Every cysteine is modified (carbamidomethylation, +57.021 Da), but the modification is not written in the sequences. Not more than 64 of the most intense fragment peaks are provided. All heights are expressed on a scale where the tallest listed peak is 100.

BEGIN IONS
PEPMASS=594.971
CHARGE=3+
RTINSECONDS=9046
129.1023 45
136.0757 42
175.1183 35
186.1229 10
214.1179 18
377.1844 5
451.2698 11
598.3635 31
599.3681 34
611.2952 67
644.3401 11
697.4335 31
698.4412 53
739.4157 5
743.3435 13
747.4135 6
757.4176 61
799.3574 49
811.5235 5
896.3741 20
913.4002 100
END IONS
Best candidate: GKGLGGSSLINGMCYIR - confident, 99%
Modified residues: only the fixed ones
Bond coverage: 8 of 16
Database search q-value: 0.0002
Protein match: Oxygen-dependent choline dehydrogenase (betA, Q88CW6)
Neutral mass: 1781.891 Da
Order not shown by the fragments: G1-K2, G3-S8, G12-M13, Y15-I16
Peak annotations:
y1: 175.12
y3: 451.27
y4: 611.30
y6: 799.36
y7: 913.40
b2: 186.12
b8: 644.34
b9: 757.42
y7-NH3: 896.37
imm Y: 136.08

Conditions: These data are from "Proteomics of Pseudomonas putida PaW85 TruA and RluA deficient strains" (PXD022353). Organism of origin: Pseudomonas putida KT2440. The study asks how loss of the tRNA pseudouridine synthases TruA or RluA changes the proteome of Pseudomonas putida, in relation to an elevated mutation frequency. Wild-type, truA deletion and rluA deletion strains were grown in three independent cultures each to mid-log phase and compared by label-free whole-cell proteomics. Experimental condition: strain: PaW85 (KT2440 isogenic); material: whole cells; genotype: truA deletion; medium: M9 glucose + casamino acids; time: mid-log phase. The proteins had been digested by trypsin. The mass spectrometer was LTQ Orbitrap XL.